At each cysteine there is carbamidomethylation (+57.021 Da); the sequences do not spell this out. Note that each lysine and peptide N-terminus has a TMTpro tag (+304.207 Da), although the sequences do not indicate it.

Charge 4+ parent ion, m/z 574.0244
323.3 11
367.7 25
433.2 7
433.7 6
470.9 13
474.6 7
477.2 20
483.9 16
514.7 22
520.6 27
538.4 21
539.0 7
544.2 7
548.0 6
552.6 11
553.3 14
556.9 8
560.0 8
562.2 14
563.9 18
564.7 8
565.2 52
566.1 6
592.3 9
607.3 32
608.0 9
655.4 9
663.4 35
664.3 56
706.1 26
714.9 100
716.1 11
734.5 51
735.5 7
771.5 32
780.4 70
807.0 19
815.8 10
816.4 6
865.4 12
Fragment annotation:
563.9,y9(2+)
607.3,y10(2+)
664.3,y11(2+)
714.9,y12(2+)
780.4,y13(2+)
815.8,y14(2+)
592.3,b3
663.4,b4
734.5,b5
865.4,b6
807.0,y14-H2O(2+)
477.2,y12(3+) or a2
520.6,y13(3+) or y8(2+)
735.5,b5 iso1
Top hit: EASAAMTNSSDRPCQAHR
Probability: 90%
Mods: only the fixed ones
Calculated mass: 2292.0660 Da
Mass error: +1.1 ppm
Matched intensity: 56%
Bond coverage: 7 of 17
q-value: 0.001
Protein match: Spermatogenesis-associated serine-rich protein 2 (Spats2, Q8K1N4)
Position in protein: 424-441
Taxon: Mus musculus
Neutral mass: 2292.068 Da
Order taken from the database: E1-S3, S10-R18

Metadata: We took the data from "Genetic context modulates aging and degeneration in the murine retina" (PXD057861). Biological source: Mus musculus. Recorded for this sample: material: retina; mixed conditions: nine mouse strains at 4, 12 and 18 months, both sexes, plus pooled carrier channel. The protease used was trypsin. Instrument: Orbitrap Eclipse; fragmentation: CID. Fragment masses are of low resolution, good to about 0.5 m/z.